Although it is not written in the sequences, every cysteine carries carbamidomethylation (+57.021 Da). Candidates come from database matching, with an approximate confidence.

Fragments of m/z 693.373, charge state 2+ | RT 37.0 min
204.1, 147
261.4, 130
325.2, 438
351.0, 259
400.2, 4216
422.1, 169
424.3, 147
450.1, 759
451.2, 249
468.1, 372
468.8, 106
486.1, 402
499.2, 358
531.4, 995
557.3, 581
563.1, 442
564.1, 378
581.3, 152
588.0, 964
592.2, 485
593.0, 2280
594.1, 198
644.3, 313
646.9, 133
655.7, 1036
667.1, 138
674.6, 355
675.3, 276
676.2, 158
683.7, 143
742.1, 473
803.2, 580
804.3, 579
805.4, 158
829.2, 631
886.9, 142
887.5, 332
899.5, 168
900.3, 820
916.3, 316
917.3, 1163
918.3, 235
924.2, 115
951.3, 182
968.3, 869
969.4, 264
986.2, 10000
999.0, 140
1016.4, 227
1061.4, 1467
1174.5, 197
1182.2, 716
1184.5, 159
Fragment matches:
- y4, 400.2
- b5-H2O, 468.1
- b5, 486.1
- y5, 499.2
- b6, 557.3
- b7, 644.3
- y7, 742.1
- y8, 829.2
- b9, 887.5
- y9, 900.3
- b10-H2O, 968.3
- b10, 986.2
Leading candidate: ATTLVASNEVPVQG [90%]
Elemental formula: C59H100N16O22 | Intensity explained: 53% | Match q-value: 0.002 | Species: Oryza sativa | Residues whose order the peaks leave open: A1-V5, N8-E9, P11-G14

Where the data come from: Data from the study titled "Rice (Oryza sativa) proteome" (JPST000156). Source organism: Oryza sativa. Sample conditions: material: undifferentiated cultured cells; extract: tryptic digest; fraction: SCX flow-through. Enzyme: trypsin. The mass spectrometer used was LTQ Orbitrap, with CID as the fragmentation method. Fragment m/z values are accurate only to about 0.5.